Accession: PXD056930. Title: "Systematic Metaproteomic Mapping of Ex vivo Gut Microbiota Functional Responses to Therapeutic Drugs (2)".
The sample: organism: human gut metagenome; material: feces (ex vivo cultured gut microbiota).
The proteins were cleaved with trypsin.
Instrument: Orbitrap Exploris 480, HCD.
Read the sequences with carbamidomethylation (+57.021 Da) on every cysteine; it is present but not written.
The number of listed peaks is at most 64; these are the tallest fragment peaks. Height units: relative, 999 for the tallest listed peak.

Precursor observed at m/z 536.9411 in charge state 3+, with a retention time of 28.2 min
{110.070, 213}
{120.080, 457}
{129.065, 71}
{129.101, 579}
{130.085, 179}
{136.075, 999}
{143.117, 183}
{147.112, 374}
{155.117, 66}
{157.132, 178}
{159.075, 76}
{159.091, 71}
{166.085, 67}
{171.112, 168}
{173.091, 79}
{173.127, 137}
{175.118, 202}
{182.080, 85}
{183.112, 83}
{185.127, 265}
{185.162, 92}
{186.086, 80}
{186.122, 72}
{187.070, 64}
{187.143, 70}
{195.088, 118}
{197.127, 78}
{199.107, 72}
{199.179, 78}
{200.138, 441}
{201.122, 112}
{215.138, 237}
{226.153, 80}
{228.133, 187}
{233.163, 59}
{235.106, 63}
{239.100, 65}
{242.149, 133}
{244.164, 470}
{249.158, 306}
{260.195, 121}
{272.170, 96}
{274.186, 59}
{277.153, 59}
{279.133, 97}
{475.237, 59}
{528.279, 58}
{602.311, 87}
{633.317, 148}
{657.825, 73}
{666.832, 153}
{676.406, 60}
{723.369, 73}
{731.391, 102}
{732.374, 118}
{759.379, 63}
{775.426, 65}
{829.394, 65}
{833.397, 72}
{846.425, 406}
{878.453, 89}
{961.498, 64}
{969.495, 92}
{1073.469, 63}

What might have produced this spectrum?
1) YLEGEEITREELK: 0.99

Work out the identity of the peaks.
147.112: y1, 260.195: y2, 775.426: y6, 602.311: y10^2+, 666.832: y11^2+, 723.369: y12^2+, 277.153: b2, 129.101: y1-H2O, 130.085: y1-NH3, 657.825: y11-H2O^2+, 249.158: a2, 136.075: immonium Y

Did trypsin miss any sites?
1, located after R9.

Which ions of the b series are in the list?
b2.

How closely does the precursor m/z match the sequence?
Taking 536.9420 as the calculated m/z, the error equals -1.7 ppm.

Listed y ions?
y1, y2, y6, y10, y11 and y12.